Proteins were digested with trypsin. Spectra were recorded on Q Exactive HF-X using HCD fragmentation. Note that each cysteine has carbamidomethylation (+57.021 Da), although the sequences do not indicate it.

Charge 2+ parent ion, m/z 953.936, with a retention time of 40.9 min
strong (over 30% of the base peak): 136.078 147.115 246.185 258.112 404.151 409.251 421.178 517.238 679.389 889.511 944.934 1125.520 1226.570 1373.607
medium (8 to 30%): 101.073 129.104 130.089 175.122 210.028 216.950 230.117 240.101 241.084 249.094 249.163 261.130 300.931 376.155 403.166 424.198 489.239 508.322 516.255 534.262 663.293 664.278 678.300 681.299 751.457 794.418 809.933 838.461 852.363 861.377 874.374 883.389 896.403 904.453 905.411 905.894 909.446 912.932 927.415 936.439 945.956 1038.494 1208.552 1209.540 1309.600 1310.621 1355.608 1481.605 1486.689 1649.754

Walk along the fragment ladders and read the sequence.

The precursor's neutral mass is 1905.857 Da, given m/z 953.936 and charge 2+.

Here is the y series, read from the C-terminus and starting from water plus a proton (19.018):
y1 147.115: +128.097 = K
y2 246.185: +99.070 = V
y3 409.251: +163.066 = Y
y4 508.322: +99.071 = V
y6 679.389: +171.067 = a mass that would fit G + N
y7 794.418: +115.029 = D
y8 909.446: +115.028 = D
y9 1038.494: +129.048 = E
y10 1125.520: +87.026 = S
y11 1226.570: +101.050 = T
y12 1373.607: +147.037 = M(+15.99)
y13 1486.689: +113.082 = L/I
y14 1649.754: +163.065 = Y
From the last y ion to the intact peptide (MH+): 257.11 = a mass that would fit A + W, or E + Q

b series, reading in from the N-terminus, initial value a proton (1.007):
b2 258.112: +257.105 = a mass that would fit A + W, or E + Q
b3 421.178: +163.066 = Y
b4 534.262: +113.084 = L/I
b5 681.299: +147.037 = M(+15.99)

The steps fix [257.105 Da]YLM[Oxidation]TSEDD[171.067 Da]VYVK, where a mass stands for residues that they leave open. Any L could be I.

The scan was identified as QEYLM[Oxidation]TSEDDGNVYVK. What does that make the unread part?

QE weighs 257.101, for the gap of 257.105.
GN weighs 171.064, for the gap of 171.067.
Calculated mass 1905.830 Da; observed 1905.857 Da.

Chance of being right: 0.99
Labelled peaks: 147.115 = y1 | 246.185 = y2 | 409.251 = y3 | 508.322 = y4 | 679.389 = y6 | 794.418 = y7 | 909.446 = y8 | 1038.494 = y9 | 1125.520 = y10 | 1226.570 = y11 | 1373.607 = y12 | 1486.689 = y13 | 1649.754 = y14 | 258.112 = b2 | 421.178 = b3 | 534.262 = b4 | 681.299 = b5 | 129.104 = y1-18 | 130.089 = y1-17 | 1208.552 = y11-18 | 1209.540 = y11-17 | 1355.608 = y12-18 | 678.300 = y12-18(2+) | 240.101 = b2-18 | 241.084 = b2-17 | 403.166 = b3-18 | 404.151 = b3-17 | 516.255 = b4-18 | 517.238 = b4-17 | 663.293 = b5-18 | 664.278 = b5-17 | 852.363 = b7-17 | 1481.605 = b13-17 | 101.073 = a1 | 230.117 = a2 | 944.934 = prec-18(2+) | 249.094 = M[Oxidation]T internal | 261.130 = LM[Oxidation] internal | 424.198 = YLM[Oxidation] internal | 136.078 = imm(Y)